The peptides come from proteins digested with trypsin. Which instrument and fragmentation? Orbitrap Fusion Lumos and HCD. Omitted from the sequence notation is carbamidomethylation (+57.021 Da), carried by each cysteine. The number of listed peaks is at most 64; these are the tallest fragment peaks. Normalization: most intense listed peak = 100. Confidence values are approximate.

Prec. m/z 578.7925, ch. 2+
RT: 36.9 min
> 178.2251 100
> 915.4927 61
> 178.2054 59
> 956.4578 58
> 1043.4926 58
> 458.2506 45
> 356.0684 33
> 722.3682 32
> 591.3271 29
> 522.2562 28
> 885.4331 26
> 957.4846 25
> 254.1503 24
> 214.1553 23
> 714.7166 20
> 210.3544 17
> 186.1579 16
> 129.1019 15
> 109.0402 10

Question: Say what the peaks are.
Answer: 591.3271 = y4, 722.3682 = y5 +M, 885.4331 = y6 +Y, 522.2562 = y8++ +SA, 254.1503 = b3-H2O

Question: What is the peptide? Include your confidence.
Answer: ISAYMK(gg)SSR [99%]

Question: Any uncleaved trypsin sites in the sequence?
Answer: None.